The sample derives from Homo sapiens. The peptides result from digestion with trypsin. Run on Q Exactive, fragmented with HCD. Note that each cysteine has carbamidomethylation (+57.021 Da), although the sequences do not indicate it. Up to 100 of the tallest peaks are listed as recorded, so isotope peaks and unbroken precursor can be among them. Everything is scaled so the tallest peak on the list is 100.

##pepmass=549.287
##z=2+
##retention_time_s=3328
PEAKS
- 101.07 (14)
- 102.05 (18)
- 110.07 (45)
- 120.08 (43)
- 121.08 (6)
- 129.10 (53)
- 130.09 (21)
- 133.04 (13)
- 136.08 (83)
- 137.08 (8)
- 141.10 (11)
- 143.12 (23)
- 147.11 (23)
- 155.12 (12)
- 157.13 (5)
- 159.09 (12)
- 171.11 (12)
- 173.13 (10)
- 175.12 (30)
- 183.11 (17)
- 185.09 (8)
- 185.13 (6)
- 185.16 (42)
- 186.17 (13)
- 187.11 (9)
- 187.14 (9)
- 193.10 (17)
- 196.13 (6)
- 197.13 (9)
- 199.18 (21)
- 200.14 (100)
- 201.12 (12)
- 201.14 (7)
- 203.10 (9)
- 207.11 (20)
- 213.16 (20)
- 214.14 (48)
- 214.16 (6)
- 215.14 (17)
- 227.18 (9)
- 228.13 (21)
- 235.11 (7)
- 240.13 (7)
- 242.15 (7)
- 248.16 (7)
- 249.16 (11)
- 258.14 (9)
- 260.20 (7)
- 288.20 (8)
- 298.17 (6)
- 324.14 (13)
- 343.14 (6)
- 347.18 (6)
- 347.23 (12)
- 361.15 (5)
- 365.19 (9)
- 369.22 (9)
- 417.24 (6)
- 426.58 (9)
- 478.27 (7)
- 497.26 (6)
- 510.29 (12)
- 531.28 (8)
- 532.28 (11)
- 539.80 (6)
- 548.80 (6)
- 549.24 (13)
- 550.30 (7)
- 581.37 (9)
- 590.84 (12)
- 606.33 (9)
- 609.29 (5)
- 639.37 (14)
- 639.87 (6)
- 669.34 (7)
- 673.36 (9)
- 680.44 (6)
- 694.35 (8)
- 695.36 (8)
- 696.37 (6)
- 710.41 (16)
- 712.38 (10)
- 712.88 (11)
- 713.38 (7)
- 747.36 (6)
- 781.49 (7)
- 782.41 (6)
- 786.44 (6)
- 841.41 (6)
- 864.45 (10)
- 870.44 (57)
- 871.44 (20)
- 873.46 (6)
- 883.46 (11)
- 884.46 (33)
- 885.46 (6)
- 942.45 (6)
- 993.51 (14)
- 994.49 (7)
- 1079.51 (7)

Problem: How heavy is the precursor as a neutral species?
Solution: From (m/z − 1.00728) × 2 we get 1096.559 Da.

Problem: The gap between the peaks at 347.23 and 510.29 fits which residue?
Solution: It works out to 163.06, which fits tyrosine (Y) (residue mass 163.06).

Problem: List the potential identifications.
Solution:
  NICSIYSLK [99%]

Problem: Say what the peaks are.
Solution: 129.10 -> y1-H2O, 130.09 -> y1-NH3, 133.04 -> Imm-C(cam), 136.08 -> Imm-Y, 137.08 -> Imm-Y isotope, 147.11 -> y1, 200.14 -> a2, 201.14 -> a2 isotope, 228.13 -> b2, 260.20 -> y2, 343.14 -> int ICS-H2O, 347.23 -> y3, 361.15 -> int ICS, 510.29 -> y4, 710.41 -> y6, 870.44 -> y7, 871.44 -> y7 isotope